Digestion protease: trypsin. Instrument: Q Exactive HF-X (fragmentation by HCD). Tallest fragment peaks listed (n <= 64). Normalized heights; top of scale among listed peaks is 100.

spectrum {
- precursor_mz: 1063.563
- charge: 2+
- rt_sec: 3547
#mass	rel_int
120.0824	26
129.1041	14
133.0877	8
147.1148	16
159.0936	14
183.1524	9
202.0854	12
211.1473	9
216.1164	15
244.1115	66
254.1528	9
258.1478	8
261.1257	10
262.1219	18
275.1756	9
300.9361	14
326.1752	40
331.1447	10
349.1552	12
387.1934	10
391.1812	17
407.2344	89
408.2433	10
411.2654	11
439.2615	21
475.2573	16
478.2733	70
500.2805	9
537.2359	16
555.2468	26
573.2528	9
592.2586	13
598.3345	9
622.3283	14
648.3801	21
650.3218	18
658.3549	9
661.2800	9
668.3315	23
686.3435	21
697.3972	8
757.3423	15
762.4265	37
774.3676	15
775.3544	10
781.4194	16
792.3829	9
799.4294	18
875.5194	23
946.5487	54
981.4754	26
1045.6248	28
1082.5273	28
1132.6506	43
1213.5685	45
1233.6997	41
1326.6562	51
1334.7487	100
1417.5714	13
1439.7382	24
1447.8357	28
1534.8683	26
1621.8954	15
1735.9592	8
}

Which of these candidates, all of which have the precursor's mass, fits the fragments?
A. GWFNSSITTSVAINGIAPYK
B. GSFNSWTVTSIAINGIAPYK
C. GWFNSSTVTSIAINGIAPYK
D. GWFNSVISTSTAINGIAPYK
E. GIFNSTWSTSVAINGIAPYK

Candidate A. b and y ions with a match: 17 for A, 7 for B, 12 for C, 11 for D and 9 for E.

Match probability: 0.99
Labelled peaks:
120.0824: F immonium
129.1041: y_1-H2O+
147.1148: y_1+
159.0936: W immonium
202.0854: int. NS
216.1164: a_2+
244.1115: b_2+
258.1478: int. SVA
261.1257: int. PY
262.1219: int. FN
331.1447: int. FNS-H2O
349.1552: int. FNS
391.1812: b_3+
407.2344: y_3+
478.2733: y_4+
592.2586: b_5+
648.3801: y_6+
661.2800: b_6-H2O+
762.4265: y_7+
774.3676: b_7-H2O+
775.3544: b_7-NH3+
792.3829: b_7+
946.5487: y_9+
1045.6248: y_10+
1132.6506: y_11+
1233.6997: y_12+
1334.7487: y_13+
1447.8357: y_14+
1534.8683: y_15+
1621.8954: y_16+
1735.9592: y_17+
Another precursor seems to contribute: EGIGDTLIIMTGNSTFAEQK, 2+, precursor 1063.05. Ions: y_2+ 275.1756, y_4+ 475.2573, y_5+ 622.3283, b_7+ 686.3435, b_8+ 799.4294, y_9+ 981.4754, y_10+ 1082.5273, y_11+ 1213.5685, y_12+ 1326.6562, y_13+ 1439.7382